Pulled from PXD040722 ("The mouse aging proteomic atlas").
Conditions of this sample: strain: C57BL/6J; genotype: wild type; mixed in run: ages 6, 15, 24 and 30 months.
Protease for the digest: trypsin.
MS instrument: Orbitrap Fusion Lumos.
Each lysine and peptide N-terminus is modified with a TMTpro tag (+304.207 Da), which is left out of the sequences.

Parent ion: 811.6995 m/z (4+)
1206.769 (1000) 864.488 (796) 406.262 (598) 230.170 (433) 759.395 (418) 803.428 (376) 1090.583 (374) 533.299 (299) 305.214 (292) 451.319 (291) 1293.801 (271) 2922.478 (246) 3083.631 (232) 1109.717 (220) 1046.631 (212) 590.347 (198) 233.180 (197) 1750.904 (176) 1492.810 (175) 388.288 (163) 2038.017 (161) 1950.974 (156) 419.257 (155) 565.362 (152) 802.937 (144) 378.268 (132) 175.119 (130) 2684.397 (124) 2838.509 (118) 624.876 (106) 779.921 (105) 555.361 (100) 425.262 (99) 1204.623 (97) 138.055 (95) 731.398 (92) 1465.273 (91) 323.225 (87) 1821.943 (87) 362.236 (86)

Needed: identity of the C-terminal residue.
Lysine, written K.

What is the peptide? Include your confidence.
1. TPSPKEEDEEAESPPEKK, 99%

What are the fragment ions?
451.319 = y1 +K; 1109.717 = y4 +PEK; 555.361 = y4++; 1206.769 = y5 +P; 1293.801 = y6 +S; 2838.509 = y17; 406.262 = b1 +T; 590.347 = b3 +PS; 624.876 = b6++ +PKE; 1492.810 = b8 +ED; 1750.904 = b10 +EE; 1821.943 = b11 +A; 1950.974 = b12 +E; 2038.017 = b13 +S; 378.268 = a1; 305.214 = cleaved tag

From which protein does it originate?
Nuclear ubiquitous casein and cyclin-dependent kinase substrate 1 (Nucks1, Q80XU3), residues 202 to 219.

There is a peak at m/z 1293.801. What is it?
m/z 1293.801 corresponds to y6, i.e. the last 6 residues (SPPEKK), charge 1+.